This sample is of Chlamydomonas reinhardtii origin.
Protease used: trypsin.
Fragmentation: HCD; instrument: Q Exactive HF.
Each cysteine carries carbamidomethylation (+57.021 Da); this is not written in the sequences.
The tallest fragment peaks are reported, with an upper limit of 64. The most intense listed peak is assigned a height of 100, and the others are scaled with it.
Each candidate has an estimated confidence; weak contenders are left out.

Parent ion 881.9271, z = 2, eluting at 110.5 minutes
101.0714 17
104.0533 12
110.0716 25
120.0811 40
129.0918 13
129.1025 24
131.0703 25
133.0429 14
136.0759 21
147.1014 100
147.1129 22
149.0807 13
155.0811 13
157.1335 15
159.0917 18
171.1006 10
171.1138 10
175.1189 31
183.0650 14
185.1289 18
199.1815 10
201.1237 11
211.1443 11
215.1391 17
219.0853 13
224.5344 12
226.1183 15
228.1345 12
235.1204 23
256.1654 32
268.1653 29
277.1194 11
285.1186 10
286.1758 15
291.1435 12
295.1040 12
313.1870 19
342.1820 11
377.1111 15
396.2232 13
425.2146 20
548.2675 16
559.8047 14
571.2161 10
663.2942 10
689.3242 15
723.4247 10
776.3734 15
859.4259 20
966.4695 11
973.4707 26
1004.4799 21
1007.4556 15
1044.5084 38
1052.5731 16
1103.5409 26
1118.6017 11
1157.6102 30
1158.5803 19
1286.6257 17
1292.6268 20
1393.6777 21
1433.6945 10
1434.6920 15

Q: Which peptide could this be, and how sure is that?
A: {"GNGTFELANGLTYSYR": "99%"}

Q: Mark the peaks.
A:
120.0811	F immonium
1044.5084	y9
175.1189	y1
1157.6102	y10
973.4707	y8
136.0759	Y immonium
425.2146	y3
859.4259	y7
1286.6257	y11
689.3242	y5
1434.6920	y12 13C
1433.6945	y12

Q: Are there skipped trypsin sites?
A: Missed sites: 0.